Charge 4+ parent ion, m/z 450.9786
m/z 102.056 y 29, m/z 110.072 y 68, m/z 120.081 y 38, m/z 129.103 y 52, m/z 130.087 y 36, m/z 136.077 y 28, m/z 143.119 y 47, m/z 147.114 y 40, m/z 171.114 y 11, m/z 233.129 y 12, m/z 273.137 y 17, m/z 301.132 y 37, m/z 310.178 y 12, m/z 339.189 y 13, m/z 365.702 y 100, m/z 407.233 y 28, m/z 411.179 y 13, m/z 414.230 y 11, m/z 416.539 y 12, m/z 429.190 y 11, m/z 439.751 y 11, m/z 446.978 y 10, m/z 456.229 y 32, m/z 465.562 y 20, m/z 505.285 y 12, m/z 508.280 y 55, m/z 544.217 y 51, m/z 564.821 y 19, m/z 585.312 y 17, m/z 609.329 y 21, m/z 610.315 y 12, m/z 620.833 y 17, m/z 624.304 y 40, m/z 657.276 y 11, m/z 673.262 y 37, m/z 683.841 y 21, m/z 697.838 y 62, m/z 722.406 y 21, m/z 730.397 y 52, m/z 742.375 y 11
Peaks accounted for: 110.072 imm H; 697.838 b11²⁺; 508.280 y8²⁺; 129.103 y1-H2O; 544.217 b4; 624.304 b10²⁺; 147.114 y1; 120.081 imm F; 301.132 b2; 673.262 b5; 130.087 y1-NH3; 102.056 imm E; 136.077 imm Y; 407.233 y3; 465.562 b11³⁺; 564.821 y9²⁺; 273.137 a2; 620.833 y10-NH3²⁺; 411.179 b3-H2O; 339.189 y8³⁺; 310.178 y2; 416.539 b10³⁺; 429.190 b3; 439.751 y7²⁺; 742.375 y12-NH3²⁺
Rank 1: HYQDELHRPAFPYK
Match probability: 0.99
Share of listed intensity explained: 66%
Bond coverage: 10 of 13
Termini: one end was not made by the enzyme

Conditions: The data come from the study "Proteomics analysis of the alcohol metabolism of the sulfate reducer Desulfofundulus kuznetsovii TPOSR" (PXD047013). The specimen is from Desulfofundulus sp. TPOSR. Sample conditions: strain: TPOSR (DSM 110707); genome: GCF_011393055.1; material: cells; treatment: methanol (20 mM) as electron donor; time: mid-exponential phase. Digestion enzyme: trypsin. Peptides were fragmented with HCD and the spectra were recorded on Orbitrap Exploris 480.